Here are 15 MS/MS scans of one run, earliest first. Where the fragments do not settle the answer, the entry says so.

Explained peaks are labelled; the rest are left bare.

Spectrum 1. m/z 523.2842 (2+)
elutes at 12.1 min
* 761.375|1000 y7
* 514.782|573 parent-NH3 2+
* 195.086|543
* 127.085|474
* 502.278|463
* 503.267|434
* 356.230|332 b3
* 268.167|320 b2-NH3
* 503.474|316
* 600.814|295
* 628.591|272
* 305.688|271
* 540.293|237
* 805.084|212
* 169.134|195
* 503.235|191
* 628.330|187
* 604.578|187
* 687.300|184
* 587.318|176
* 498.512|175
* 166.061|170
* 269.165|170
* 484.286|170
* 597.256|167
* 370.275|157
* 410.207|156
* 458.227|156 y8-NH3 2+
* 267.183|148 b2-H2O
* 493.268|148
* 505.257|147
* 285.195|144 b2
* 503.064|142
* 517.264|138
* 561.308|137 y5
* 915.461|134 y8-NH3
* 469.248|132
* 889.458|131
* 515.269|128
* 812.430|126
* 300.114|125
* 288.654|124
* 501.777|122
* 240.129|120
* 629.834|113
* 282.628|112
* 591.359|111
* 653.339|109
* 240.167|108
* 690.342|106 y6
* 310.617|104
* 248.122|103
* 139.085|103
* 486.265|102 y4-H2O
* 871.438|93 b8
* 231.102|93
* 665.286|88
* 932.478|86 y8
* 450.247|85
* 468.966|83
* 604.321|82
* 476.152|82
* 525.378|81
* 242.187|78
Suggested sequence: LK(+43.01)AEGSEIR (very likely, 85%) or another sequence or form (long shot, 15%)
Monoisotopic mass: 1044.5564 Da
From protein: Protein disulfide-isomerase (P4HB, P07237)
Species: Homo sapiens

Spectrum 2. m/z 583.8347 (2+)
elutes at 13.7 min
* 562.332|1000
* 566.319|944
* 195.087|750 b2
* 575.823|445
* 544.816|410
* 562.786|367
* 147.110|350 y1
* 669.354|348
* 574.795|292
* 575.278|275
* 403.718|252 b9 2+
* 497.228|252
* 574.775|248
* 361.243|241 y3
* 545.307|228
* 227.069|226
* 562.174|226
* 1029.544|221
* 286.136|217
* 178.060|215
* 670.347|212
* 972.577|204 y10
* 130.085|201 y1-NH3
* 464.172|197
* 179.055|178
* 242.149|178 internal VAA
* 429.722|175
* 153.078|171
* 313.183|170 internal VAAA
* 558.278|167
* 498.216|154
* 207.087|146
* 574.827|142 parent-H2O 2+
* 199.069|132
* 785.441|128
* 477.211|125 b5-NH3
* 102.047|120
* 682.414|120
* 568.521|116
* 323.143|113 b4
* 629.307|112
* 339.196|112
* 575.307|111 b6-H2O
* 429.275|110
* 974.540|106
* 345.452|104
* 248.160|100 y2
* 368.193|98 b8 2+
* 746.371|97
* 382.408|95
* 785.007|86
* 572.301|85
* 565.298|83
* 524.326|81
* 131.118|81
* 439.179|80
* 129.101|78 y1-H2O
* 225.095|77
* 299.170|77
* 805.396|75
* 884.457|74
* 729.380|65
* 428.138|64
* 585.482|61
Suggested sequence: GHGAK(+43.01)VAAALTK (very likely, 90%)
Monoisotopic mass: 1165.6568 Da
From protein: Hemoglobin subunit alpha (HBA, P01966)
Species: Bos taurus

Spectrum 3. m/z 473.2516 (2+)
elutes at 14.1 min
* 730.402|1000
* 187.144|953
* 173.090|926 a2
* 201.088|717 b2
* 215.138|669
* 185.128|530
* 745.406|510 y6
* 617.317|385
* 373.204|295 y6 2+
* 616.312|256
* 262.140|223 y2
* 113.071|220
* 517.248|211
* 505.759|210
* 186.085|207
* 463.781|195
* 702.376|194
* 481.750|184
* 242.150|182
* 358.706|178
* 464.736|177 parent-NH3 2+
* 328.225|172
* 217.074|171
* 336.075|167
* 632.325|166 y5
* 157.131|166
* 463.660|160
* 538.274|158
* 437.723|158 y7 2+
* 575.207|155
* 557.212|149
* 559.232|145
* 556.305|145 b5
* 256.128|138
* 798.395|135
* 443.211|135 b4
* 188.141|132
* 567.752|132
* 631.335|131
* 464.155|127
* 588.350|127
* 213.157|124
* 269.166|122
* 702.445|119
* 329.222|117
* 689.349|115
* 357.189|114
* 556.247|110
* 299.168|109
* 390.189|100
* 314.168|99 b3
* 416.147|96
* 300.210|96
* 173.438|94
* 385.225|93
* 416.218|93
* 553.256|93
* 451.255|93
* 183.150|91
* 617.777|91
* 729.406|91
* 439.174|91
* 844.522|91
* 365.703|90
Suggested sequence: AELEIQKD (very likely, 90%)
Monoisotopic mass: 944.4815 Da
From protein: Adenine phosphoribosyltransferase (APRT, P07741)
Species: Homo sapiens

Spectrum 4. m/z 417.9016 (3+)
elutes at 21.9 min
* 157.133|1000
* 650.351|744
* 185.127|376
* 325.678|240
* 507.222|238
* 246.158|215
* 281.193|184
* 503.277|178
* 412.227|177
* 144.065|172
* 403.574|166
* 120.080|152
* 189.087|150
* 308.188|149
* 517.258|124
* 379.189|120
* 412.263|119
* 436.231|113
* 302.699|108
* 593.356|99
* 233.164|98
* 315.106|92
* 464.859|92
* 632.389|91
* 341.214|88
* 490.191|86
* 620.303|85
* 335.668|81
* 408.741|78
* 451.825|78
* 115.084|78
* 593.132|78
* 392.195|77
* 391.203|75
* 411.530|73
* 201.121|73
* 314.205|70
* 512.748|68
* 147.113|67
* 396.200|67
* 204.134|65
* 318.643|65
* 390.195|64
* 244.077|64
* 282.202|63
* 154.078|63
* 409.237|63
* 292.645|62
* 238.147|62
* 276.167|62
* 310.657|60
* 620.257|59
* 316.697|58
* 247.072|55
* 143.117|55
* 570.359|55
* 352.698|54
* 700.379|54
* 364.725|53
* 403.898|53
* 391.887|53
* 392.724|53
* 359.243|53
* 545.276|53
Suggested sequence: none found

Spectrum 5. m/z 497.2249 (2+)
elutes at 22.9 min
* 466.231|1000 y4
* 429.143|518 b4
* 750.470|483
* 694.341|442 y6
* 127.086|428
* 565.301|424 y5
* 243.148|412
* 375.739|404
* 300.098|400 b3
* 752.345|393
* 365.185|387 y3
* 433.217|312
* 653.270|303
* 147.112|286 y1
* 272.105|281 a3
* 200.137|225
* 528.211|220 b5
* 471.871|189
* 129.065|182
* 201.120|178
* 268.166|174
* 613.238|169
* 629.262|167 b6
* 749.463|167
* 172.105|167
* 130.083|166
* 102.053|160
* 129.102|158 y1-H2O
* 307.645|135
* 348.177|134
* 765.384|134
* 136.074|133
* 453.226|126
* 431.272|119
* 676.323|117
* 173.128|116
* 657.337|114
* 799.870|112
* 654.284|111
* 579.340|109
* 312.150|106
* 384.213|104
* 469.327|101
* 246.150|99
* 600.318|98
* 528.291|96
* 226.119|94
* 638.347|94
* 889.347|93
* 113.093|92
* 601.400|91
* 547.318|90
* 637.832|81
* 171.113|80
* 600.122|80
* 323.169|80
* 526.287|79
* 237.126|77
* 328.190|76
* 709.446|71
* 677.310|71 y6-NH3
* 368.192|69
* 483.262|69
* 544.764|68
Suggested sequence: C(+39.99)GVEVTSMK (toss-up, 50%) or another sequence or form (toss-up, 50%)

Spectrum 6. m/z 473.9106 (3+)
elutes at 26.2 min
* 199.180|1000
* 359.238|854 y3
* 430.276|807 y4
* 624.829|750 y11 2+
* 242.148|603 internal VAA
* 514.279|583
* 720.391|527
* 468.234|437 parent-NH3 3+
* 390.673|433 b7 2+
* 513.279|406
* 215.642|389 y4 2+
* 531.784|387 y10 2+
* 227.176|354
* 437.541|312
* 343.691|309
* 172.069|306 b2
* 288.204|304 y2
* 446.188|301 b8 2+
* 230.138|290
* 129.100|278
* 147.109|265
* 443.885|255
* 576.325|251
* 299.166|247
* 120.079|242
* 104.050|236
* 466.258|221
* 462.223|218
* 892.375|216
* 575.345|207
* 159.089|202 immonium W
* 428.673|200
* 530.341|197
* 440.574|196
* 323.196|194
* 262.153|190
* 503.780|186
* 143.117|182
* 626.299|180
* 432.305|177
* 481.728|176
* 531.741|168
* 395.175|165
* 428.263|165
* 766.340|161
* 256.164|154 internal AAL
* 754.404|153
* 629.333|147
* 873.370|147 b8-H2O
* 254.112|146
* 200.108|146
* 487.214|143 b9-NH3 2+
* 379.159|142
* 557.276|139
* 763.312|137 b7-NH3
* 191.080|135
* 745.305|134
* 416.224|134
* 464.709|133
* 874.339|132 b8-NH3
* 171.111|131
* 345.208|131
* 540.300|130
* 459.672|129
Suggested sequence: GNWGHLDQ(-17.03)VAALR (long shot, 35%) or another sequence or form (likely, 65%)

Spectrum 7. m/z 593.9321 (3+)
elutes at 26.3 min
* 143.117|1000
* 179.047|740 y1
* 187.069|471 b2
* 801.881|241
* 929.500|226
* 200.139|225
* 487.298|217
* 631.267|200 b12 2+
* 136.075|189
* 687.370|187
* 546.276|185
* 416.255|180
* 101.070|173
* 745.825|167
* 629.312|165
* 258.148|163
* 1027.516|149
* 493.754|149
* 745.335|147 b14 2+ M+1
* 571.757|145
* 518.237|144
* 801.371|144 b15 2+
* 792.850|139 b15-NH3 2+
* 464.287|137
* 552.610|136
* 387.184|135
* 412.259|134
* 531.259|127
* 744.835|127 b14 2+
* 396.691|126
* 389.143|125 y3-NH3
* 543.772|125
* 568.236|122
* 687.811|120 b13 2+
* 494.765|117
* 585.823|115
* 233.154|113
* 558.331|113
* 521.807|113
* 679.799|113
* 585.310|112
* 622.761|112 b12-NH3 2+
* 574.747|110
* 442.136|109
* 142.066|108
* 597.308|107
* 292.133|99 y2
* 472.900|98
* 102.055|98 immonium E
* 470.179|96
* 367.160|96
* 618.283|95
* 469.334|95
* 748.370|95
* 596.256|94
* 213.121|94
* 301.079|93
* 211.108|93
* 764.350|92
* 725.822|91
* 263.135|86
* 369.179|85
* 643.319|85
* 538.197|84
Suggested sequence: GEMSRPGEVC(+57.02)SALNLC(+57.02) (likely, 65%) or another sequence or form (long shot, 35%)

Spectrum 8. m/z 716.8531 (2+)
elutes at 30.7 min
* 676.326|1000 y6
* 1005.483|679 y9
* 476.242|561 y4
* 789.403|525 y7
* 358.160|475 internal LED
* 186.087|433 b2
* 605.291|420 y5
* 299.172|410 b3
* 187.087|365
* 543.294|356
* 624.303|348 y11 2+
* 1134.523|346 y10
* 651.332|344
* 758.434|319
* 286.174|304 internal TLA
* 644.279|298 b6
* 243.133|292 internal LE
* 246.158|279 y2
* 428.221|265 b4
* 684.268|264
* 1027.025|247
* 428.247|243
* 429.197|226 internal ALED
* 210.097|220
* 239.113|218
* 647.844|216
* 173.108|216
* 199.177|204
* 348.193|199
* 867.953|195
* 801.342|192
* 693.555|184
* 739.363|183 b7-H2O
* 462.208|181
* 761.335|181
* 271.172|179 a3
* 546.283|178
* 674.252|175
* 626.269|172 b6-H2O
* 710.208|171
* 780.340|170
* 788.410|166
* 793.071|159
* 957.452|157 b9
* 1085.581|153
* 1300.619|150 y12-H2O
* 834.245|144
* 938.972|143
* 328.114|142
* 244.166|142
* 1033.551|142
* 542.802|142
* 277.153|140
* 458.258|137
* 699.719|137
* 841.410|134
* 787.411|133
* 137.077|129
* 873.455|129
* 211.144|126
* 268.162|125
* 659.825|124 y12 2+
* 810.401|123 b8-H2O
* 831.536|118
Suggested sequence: (+43.01)-AALEDTLAETEAR (very likely, 90%)
Monoisotopic mass: 1431.6842 Da
From protein: Keratin, type I cytoskeletal 19 (KRT19, P08727)
Species: Homo sapiens

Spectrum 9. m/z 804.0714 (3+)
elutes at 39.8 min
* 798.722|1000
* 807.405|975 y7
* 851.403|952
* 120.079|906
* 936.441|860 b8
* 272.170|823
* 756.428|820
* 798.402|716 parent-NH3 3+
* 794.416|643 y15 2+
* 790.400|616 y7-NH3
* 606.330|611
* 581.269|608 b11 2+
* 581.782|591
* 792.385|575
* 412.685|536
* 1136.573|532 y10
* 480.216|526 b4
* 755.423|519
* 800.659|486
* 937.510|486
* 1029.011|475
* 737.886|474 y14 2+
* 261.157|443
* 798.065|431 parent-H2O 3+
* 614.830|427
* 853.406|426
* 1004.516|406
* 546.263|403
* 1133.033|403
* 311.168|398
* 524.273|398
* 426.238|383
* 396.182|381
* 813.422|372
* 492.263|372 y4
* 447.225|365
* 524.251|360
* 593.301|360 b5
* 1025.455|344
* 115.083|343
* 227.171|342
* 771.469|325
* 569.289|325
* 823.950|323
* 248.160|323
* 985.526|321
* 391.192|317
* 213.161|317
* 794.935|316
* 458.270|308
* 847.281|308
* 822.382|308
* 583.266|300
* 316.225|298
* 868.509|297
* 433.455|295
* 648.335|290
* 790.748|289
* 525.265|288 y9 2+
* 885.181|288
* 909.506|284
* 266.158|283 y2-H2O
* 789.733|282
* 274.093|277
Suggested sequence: (+43.01)-AVEHLDDLPGALSELSDLHAHK (long shot, 35%) or another sequence or form (likely, 65%)

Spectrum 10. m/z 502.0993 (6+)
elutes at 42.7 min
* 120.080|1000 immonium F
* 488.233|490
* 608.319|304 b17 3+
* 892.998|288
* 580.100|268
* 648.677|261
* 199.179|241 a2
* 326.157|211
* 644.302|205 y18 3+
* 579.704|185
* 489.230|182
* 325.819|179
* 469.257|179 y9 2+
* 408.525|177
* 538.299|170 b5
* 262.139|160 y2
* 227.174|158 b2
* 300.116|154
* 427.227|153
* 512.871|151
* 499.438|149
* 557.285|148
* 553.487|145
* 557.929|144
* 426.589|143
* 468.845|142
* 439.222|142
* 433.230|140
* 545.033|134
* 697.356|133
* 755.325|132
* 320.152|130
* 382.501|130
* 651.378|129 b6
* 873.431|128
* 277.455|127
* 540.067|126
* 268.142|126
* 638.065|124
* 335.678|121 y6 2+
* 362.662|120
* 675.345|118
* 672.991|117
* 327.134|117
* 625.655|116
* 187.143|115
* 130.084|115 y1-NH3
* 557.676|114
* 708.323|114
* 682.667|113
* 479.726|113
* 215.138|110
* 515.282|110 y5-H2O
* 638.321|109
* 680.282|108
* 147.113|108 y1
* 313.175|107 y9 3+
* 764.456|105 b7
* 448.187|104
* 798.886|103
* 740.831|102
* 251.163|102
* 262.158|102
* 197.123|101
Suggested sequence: LLSHSLLVTLASHLPSDFTPAVHASLDK, carrying a calcium ion in place of two protons (+37.947 Da) at an undetermined site (toss-up, 40%) or another sequence or form (toss-up, 60%)

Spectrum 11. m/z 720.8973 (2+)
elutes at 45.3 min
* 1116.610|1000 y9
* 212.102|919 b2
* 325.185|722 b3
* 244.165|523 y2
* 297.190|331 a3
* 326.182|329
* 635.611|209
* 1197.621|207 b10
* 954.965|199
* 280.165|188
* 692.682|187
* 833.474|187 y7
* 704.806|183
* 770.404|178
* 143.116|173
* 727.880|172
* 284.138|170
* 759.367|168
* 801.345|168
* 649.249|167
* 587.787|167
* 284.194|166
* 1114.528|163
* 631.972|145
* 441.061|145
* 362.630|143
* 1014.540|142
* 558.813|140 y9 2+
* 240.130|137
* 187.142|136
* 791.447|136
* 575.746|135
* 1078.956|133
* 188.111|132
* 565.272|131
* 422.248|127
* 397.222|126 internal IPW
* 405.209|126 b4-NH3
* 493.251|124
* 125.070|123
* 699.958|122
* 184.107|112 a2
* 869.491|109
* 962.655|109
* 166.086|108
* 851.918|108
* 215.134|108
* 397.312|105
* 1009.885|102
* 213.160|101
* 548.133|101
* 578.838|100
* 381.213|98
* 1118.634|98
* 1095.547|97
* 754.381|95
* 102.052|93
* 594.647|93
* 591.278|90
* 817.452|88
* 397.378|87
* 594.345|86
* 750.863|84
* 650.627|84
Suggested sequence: PNIPWLFLTDPK (toss-up, 45%) or another sequence or form (toss-up, 55%)

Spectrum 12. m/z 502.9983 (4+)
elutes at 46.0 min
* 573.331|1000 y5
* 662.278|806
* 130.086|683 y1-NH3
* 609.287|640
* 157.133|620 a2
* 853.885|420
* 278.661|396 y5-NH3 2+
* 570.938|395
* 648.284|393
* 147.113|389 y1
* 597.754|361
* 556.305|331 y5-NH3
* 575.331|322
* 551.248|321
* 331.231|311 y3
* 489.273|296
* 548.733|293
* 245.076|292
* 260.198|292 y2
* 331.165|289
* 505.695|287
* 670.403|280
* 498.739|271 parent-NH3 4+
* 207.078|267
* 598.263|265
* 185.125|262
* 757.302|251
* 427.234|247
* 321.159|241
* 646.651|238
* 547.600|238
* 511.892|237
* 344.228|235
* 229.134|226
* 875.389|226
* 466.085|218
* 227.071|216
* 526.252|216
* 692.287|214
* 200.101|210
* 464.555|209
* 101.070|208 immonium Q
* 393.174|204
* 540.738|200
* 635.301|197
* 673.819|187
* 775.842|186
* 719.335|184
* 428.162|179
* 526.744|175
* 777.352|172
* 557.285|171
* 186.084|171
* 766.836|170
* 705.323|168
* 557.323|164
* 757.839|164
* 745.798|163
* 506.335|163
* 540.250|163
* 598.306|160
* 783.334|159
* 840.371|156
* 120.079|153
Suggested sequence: ALNALC(+57.02)DGLIDELNQALK with a calcium ion in place of two protons (+37.947 Da) (unlocalised) (toss-up, 40%) or another sequence or form (toss-up, 60%)

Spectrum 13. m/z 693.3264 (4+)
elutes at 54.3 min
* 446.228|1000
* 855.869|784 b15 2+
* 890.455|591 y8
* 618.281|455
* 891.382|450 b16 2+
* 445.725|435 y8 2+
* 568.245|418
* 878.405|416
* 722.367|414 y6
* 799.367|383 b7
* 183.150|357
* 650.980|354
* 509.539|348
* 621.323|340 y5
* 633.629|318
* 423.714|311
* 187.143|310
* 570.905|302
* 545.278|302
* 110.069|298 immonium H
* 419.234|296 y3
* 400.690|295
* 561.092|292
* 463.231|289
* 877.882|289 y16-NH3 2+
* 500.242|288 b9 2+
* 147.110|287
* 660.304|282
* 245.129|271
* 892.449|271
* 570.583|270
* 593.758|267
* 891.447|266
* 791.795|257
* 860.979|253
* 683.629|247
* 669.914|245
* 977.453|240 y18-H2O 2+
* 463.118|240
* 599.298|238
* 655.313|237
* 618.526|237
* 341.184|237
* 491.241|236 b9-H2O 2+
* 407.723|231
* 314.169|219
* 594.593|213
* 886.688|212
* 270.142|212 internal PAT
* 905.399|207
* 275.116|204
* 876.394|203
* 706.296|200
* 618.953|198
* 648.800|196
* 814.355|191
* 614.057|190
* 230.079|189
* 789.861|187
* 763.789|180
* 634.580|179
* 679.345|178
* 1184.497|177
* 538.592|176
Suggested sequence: HSQDLAFLSM(+15.99)LNDIAAVPATAMPFR with a calcium ion in place of two protons (+37.947 Da); the site is not settled (toss-up, 40%) or another sequence or form (toss-up, 60%)

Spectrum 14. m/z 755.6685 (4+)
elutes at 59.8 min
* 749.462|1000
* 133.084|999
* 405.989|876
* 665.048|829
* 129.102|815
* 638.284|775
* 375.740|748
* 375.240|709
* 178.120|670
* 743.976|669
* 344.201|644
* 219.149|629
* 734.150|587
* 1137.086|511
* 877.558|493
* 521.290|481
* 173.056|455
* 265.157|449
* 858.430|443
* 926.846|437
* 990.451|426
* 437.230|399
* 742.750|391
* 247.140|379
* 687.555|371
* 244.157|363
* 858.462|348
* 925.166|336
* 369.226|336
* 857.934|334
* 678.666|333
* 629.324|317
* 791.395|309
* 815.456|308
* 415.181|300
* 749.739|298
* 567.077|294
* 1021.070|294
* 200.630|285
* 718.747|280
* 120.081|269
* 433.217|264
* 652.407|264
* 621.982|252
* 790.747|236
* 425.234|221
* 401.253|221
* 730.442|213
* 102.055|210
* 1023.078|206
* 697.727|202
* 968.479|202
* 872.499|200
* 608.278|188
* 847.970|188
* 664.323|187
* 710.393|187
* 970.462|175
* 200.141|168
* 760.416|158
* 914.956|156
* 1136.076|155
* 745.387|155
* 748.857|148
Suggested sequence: no peptide assigned

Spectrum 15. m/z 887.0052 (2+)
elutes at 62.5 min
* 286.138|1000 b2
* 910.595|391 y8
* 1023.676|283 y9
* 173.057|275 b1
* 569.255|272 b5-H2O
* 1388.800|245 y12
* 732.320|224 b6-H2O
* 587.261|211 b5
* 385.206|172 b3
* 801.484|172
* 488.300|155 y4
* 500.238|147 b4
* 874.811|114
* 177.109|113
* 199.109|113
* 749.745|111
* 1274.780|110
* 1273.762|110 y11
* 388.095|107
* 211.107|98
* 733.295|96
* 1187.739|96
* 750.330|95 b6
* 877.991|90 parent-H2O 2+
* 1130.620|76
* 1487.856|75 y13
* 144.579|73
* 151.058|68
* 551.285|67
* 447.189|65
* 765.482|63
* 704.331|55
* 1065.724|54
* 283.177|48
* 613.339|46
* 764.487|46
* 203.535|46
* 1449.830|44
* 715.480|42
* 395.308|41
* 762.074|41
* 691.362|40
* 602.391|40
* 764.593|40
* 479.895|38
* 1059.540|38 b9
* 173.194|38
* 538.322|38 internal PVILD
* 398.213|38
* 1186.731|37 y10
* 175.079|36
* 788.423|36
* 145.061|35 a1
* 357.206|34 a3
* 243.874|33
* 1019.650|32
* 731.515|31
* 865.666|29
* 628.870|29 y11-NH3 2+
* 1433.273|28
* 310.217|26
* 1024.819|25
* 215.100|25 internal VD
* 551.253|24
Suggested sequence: (+43.01)-EIVDSYLPVILDIIK (very likely, 90%)
Monoisotopic mass: 1771.9972 Da
From protein: Prosaposin (PSAP, P07602)
Species: Homo sapiens

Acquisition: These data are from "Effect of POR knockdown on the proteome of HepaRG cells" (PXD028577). The sample originates from Homo sapiens. The protease here was trypsin. The spectra were recorded on 6550 iFunnel Q-TOF LC/MS.